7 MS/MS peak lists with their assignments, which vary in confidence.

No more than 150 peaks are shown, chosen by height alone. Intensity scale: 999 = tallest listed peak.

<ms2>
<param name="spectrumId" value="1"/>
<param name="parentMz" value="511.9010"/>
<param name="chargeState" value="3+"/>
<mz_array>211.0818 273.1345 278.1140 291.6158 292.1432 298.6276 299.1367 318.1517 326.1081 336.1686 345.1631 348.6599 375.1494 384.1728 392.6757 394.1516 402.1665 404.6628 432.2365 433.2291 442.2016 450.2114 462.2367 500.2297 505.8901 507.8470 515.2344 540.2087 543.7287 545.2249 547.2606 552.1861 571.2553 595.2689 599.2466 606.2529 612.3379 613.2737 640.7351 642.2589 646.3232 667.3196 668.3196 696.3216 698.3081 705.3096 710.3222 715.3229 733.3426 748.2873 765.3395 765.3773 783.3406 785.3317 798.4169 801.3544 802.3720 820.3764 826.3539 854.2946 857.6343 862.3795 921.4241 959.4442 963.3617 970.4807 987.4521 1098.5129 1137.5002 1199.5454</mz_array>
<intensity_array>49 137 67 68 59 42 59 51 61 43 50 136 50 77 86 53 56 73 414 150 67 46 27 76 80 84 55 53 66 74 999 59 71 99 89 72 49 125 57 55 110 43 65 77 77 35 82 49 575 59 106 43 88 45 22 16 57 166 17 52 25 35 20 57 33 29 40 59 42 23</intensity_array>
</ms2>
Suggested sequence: PTHYNTSWDWAR [firm]
Bond coverage: 6 of 11 | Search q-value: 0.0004 | Organism: Homo sapiens
Matched peaks: 432.2365 is y3; 547.2606 is y4; 733.3426 is y5; 820.3764 is y6; 921.4241 is y7; 336.1686 is b3; 613.2737 is b5; 801.3544 is b7; 802.3720 is y6-H2O; 595.2689 is b5-H2O; 298.6276 is b5-NH3++; 348.6599 is b6-H2O++; 783.3406 is b7-H2O; 278.1140 is internal YN

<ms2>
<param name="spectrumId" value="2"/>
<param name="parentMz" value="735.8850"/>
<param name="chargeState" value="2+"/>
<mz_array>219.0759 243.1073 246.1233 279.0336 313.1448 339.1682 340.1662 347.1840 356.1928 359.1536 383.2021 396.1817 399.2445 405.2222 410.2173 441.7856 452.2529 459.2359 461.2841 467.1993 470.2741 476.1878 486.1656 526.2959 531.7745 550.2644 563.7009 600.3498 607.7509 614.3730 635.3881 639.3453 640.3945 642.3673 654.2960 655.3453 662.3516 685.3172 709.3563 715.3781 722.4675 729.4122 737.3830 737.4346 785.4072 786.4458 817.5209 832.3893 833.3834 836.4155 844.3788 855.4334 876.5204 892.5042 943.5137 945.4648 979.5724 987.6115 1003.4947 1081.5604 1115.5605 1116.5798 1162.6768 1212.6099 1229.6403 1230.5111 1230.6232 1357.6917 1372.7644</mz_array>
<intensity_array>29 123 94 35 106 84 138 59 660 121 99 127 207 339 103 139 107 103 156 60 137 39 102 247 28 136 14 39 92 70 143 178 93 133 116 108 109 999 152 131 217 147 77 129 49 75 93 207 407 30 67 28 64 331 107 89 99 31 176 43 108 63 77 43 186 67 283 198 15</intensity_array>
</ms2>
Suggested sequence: IQNLGLFPIHGMM [firm]
Bond coverage: 6 of 12 | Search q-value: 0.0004 | Organism: Homo sapiens
Matched peaks: 685.3172 is y6; 832.3893 is y7; 945.4648 is y8; 1115.5605 is y10; 1229.6403 is y11; 1357.6917 is y12; 356.1928 is b3; 526.2959 is b5; 786.4458 is b7; 1212.6099 is y11-NH3; 339.1682 is b3-NH3; 452.2529 is b4-NH3; 979.5724 is b9-NH3; 405.2222 is internal PIHG

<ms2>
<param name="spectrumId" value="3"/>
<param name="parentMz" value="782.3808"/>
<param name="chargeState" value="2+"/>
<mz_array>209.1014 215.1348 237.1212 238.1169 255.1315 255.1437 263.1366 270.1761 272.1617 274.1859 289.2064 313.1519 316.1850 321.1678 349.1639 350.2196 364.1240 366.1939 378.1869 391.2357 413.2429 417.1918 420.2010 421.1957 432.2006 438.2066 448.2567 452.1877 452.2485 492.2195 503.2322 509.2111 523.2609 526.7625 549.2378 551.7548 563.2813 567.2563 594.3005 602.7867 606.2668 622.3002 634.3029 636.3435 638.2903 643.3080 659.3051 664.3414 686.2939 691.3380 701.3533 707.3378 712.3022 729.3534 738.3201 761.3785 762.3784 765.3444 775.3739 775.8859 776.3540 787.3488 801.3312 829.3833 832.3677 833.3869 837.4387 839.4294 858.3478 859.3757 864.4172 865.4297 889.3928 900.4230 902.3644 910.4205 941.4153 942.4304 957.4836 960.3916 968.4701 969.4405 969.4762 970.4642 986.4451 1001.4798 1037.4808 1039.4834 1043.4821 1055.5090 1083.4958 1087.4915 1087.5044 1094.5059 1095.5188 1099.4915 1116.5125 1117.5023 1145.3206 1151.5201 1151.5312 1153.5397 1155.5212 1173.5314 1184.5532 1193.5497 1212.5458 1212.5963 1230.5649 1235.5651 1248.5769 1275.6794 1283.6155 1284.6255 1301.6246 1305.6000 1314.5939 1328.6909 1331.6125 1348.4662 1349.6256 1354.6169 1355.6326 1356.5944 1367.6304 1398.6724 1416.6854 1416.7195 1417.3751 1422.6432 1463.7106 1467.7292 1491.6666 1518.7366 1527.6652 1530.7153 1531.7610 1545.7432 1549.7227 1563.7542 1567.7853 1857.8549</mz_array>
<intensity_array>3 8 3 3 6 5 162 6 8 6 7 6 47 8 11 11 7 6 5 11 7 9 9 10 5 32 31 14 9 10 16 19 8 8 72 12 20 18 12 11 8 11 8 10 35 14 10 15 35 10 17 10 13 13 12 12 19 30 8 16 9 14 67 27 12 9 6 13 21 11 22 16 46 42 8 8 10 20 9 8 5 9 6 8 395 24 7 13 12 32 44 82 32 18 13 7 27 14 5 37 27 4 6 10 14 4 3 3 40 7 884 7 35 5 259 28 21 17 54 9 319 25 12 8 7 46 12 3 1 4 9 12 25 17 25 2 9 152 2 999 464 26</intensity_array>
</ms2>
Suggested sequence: TLTPGGHAEHDGKPF [firm]
Bond coverage: 13 of 14 | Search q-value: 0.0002 | Organism: Homo sapiens
Matched peaks: 263.1366 is y2; 391.2357 is y3; 448.2567 is y4; 563.2813 is y5; 829.3833 is y7; 900.4230 is y8; 1037.4808 is y9; 1094.5059 is y10; 1151.5201 is y11; 1248.5769 is y12; 1349.6256 is y13; 316.1850 is b3; 413.2429 is b4; 664.3414 is b7; 864.4172 is b9; 1001.4798 is b10; 1116.5125 is b11; 1173.5314 is b12; 1301.6246 is b13; 1398.6724 is b14; 567.2563 is y11-H2O++; 1230.5649 is y12-H2O; 1331.6125 is y13-H2O; 452.2485 is b5-H2O; 1155.5212 is b12-H2O; 1283.6155 is b13-H2O; 691.3380 is b14-NH3++; 636.3435 is a7; 1563.7542 is precursor; 209.1014 is internal HA; 313.1519 is internal TPGG; 349.1639 is internal PGGH; 420.2010 is internal PGGHA; 438.2066 is internal HDGK; 549.2378 is internal PGGHAE; 1095.5188 is y10 M+1; 1284.6255 is b13-H2O M+1

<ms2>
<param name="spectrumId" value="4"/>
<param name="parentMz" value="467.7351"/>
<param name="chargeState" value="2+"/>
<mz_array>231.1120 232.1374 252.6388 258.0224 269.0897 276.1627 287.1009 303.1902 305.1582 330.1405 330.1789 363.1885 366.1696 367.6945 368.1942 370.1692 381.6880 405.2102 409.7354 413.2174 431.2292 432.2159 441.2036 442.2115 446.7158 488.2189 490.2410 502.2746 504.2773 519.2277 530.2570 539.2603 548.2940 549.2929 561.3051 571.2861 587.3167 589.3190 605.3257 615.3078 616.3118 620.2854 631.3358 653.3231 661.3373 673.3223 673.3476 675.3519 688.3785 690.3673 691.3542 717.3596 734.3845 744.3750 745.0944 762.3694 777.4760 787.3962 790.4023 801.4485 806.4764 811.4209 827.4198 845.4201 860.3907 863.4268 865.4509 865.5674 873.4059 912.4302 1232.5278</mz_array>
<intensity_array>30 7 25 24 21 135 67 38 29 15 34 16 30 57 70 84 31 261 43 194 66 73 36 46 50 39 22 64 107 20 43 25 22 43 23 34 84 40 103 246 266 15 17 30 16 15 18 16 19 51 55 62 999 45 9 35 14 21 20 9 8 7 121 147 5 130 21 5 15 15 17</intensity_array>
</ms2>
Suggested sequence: AEFT[Dehydrated]VETR [fair]
Matched peaks: 276.1627 is y2; 405.2102 is y3; 504.2773 is y4; 252.6388 is y4++; 587.3167 is y5; 734.3845 is y6; 367.6945 is y6++; 863.4268 is y7; 432.2159 is y7++; 530.2570 is b5; 717.3596 is y6-NH3; 845.4201 is y7-H2O; 330.1405 is b3-H2O; 231.1120 is internal FT[Dehydrated]; 330.1789 is internal FT[Dehydrated]V

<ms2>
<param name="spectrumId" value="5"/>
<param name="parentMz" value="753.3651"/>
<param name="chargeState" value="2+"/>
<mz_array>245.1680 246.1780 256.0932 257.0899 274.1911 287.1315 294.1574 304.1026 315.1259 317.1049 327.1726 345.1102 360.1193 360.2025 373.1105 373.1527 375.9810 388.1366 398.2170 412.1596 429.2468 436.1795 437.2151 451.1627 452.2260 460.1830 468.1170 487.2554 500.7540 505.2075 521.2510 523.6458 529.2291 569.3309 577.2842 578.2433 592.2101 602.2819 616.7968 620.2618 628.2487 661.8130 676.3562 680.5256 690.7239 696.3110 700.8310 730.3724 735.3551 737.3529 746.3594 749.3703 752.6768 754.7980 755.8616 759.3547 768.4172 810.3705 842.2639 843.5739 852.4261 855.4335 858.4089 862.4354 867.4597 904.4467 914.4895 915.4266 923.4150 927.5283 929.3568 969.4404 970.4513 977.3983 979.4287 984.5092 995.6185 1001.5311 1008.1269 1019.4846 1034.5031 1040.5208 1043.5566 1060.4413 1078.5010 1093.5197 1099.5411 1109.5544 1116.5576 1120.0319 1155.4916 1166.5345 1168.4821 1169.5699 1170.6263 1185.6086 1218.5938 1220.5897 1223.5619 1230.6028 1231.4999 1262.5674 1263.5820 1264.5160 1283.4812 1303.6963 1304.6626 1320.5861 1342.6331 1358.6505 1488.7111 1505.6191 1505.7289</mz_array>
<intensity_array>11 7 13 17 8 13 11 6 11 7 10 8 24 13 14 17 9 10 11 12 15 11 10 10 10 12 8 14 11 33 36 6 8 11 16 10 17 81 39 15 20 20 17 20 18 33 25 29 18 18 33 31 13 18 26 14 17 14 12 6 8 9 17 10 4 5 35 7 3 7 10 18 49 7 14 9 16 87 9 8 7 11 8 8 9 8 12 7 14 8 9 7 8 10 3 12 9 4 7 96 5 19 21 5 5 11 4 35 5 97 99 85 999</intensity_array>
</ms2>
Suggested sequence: FGANDSALKDENPK [firm]
Bond coverage: 9 of 13 | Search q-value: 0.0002 | Organism: Homo sapiens
Matched peaks: 487.2554 is y4; 602.2819 is y5; 730.3724 is y6; 914.4895 is y8; 1001.5311 is y9; 1116.5576 is y10; 1230.6028 is y11; 1358.6505 is y13; 505.2075 is b5; 904.4467 is b9; 1019.4846 is b10; 1262.5674 is b12; 984.5092 is y9-NH3; 1099.5411 is y10-NH3; 373.1527 is b4-NH3; 1505.7289 is precursor

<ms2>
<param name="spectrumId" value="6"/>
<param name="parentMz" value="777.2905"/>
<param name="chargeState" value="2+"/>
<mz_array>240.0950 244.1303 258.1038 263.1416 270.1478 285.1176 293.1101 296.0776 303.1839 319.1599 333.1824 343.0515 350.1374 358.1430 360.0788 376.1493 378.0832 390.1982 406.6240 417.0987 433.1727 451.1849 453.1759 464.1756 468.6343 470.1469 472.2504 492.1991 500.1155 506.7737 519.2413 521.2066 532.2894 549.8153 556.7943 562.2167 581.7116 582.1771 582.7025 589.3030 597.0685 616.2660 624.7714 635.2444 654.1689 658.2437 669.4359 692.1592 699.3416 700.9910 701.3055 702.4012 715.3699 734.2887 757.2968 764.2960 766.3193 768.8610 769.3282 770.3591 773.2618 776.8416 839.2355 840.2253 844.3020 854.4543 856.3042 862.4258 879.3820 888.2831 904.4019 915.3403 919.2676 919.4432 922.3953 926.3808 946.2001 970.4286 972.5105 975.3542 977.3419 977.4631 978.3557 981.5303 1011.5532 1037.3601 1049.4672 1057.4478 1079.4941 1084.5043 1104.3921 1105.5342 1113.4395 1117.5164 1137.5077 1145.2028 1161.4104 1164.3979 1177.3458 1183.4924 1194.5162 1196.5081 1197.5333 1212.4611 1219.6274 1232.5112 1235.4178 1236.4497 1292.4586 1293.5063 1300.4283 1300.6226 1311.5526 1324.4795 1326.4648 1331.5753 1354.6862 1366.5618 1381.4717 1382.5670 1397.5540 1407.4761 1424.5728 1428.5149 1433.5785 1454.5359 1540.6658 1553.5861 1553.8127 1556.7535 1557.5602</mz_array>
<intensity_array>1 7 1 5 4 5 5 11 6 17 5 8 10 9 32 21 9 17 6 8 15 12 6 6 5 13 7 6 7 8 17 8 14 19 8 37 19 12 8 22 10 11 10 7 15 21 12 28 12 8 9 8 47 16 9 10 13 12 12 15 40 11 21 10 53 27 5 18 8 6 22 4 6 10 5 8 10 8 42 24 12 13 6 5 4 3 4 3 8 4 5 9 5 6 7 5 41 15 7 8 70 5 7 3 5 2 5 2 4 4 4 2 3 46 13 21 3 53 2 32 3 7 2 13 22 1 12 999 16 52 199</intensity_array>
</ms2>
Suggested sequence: C[Cysteinyl]HGC[Carbamidomethyl]DFPVEAGDK [tentative]
Matched peaks: 319.1599 is y3; 390.1982 is y4; 519.2413 is y5; 715.3699 is y7; 862.4258 is y8; 977.4631 is y9; 1137.5077 is y10; 1194.5162 is y11; 1331.5753 is y12; 360.0788 is b2; 417.0987 is b3; 692.1592 is b5; 839.2355 is b6; 1164.3979 is b9; 582.7025 is b9++; 1235.4178 is b10; 1292.4586 is b11; 1407.4761 is b12; 244.1303 is y2-H2O; 1553.5861 is precursor

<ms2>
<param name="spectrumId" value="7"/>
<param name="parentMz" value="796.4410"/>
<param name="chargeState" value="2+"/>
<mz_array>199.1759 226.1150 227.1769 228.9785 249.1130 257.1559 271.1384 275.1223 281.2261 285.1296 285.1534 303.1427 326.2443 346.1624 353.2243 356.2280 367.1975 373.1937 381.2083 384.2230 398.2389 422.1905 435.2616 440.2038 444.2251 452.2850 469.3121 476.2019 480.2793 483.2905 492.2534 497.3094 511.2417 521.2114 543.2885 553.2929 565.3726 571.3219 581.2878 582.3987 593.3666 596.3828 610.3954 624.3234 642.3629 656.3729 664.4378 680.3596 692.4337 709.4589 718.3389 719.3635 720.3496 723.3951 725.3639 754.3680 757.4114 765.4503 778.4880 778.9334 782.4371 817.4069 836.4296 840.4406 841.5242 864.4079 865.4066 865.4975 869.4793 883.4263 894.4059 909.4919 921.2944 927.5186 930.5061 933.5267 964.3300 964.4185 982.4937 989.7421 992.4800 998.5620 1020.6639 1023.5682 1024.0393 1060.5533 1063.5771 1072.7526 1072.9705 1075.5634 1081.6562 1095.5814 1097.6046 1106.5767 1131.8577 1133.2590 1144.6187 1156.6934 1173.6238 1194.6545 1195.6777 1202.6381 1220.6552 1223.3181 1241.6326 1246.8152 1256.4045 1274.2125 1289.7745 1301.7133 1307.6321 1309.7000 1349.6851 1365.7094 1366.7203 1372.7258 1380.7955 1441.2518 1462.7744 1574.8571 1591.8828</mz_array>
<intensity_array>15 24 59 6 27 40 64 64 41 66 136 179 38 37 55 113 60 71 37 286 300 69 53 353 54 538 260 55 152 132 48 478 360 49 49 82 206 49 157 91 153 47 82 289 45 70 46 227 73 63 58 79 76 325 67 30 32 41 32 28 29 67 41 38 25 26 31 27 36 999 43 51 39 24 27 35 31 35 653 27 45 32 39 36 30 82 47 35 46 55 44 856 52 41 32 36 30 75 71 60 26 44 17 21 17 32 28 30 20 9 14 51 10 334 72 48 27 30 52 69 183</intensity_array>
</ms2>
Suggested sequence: LLGNVLVC[Carbamidomethyl]VLAHHF [firm]
Bond coverage: 10 of 13 | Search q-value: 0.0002 | Organism: Homo sapiens
Matched peaks: 303.1427 is y2; 440.2038 is y3; 511.2417 is y4; 624.3234 is y5; 723.3951 is y6; 883.4263 is y7; 982.4937 is y8; 1095.5814 is y9; 1194.6545 is y10; 1365.7094 is y12; 227.1769 is b2; 398.2389 is b4; 497.3094 is b5; 610.3954 is b6; 709.4589 is b7; 869.4793 is b8; 1081.6562 is b10; 422.1905 is y3-H2O; 381.2083 is b4-NH3; 480.2793 is b5-NH3; 593.3666 is b6-NH3; 692.4337 is b7-NH3; 469.3121 is a5; 582.3987 is a6; 1591.8828 is precursor; 271.1384 is internal GNV; 285.1534 is internal LGN; 346.1624 is internal AHH; 373.1937 is internal LVC[Carbamidomethyl]; 384.2230 is internal LGNV; 444.2251 is internal C[Carbamidomethyl]VLA; 1366.7203 is y12 M+1

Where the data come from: The analysed material came from Homo sapiens. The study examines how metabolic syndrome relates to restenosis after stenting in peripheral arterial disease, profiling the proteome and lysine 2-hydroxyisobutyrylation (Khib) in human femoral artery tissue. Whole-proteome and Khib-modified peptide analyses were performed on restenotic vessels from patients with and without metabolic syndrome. The proteins had been digested by trypsin. Instrument used: timsTOF Pro. Charge deconvolution was applied to those fragments whose charge was readable.